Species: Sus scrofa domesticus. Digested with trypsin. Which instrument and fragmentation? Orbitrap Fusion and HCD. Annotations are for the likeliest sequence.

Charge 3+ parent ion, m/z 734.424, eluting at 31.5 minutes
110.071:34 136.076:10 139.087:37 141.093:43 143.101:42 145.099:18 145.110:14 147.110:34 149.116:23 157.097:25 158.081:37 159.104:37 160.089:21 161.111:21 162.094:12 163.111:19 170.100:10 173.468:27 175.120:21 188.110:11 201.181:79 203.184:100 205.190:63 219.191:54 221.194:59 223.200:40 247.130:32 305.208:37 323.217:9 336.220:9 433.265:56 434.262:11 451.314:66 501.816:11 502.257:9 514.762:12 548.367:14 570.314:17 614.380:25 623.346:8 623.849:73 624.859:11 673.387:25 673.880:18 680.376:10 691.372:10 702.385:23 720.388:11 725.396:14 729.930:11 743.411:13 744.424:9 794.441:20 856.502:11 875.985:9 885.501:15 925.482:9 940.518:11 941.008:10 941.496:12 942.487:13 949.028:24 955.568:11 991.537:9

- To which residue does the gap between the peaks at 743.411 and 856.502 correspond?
  Observed 113.091, residue mass 113.084, matched to leucine or isoleucine (L/I).

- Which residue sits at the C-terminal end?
  That is lysine (K).

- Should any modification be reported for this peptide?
  Yes, record an iTRAQ 8-plex tag on the N-terminus, an iTRAQ 8-plex tag on K3 and an iTRAQ 8-plex tag on K10.

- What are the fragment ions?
  y1 +K[iTRAQ8plex] 451.314, y2 +Y 614.380, y3 +E 743.411, y4 +L 856.502, y5 +V 955.568, b1 +[iTRAQ8plex]-Q 433.265, b3²⁺ +HK[iTRAQ8plex] 501.816, b5²⁺ +ED 623.849, b6²⁺ +V 673.387, b7²⁺ +L 729.930, b8²⁺ +E 794.441, b9²⁺ +Y 875.985, y3-H2O 725.396, immonium H 110.071, immonium Y 136.076, whole tag 305.208

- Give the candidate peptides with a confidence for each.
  {"[iTRAQ8plex]-QHK[iTRAQ8plex]EDVLEYK[iTRAQ8plex]": "high, 99%"}

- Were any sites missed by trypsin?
  Count: 1. Location: after K3.

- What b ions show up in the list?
  b1, b3, b5, b6, b7, b8 and b9.